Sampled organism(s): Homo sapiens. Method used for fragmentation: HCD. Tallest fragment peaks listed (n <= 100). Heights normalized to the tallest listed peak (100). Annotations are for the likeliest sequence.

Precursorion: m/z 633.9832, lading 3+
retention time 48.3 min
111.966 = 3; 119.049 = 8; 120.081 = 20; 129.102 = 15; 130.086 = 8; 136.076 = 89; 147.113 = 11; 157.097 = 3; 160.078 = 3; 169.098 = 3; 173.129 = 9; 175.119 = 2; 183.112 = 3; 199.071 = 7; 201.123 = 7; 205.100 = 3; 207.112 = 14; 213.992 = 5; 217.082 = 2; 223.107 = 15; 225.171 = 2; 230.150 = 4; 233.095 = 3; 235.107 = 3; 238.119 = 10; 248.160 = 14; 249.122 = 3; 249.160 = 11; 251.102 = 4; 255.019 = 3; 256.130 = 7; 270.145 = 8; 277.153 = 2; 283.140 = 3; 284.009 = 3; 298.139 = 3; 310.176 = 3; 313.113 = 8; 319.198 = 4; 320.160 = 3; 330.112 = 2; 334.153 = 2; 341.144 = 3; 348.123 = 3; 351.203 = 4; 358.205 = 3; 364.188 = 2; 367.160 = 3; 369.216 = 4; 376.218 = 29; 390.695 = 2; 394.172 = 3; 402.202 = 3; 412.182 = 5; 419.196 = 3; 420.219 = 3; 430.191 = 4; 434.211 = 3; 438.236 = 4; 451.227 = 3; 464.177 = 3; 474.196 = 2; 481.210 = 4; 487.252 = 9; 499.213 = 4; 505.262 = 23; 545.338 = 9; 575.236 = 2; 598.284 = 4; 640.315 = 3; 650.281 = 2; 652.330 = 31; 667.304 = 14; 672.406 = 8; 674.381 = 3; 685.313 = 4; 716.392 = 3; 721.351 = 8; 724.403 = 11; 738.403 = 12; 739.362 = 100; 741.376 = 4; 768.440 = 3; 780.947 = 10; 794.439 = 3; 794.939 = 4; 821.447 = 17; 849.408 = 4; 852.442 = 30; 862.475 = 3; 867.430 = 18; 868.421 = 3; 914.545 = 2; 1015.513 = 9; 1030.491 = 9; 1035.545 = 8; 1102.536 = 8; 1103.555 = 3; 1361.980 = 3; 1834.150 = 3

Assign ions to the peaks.
120.081 is imm F | 129.102 is a2 | 130.086 is y1-NH3 | 136.076 is imm Y | 147.113 is y1 | 157.097 is b2 | 169.098 is internal PA | 173.129 is internal SL-CO | 183.112 is internal SL-H2O | 199.071 is internal SE-H2O | 201.123 is internal SL | 207.112 is internal SF-CO | 217.082 is internal SE | 223.107 is internal SY-CO | 230.150 is y2-H2O | 235.107 is internal SF | 238.119 is internal PAS-H2O | 248.160 is y2 | 249.160 is internal YL-CO | 251.102 is internal SY | 256.130 is internal PAS | 277.153 is internal YL | 283.140 is b4-H2O | 298.139 is internal EPA | 319.198 is y3 | 358.205 is y4-H2O | 364.188 is internal LSY | 369.216 is internal PASL | 376.218 is y4 | 402.202 is a5 | 412.182 is b5-H2O | 430.191 is b5 | 487.252 is y5-H2O | 505.262 is y5 | 598.284 is b7 | 652.330 is y6 | 667.304 is b8-H2O | 685.313 is b8 | 721.351 is y7-H2O | 739.362 is y7 | 852.442 is y8 | 867.430 is b10-H2O | 1015.513 is y9 | 1030.491 is b11-H2O | 1102.536 is y10

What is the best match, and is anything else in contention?
VGGSEPASLSYLSFEGATK
Probability: 99%
Likely co-fragmented peptide: MTDVFEGSIIR/2 at m/z 634.32, with 175.119 is y1 | 233.095 is b2 | 348.123 is b3 | 545.338 is y5 | 674.381 is y6 | 821.447 is y7 | 1035.545 is y9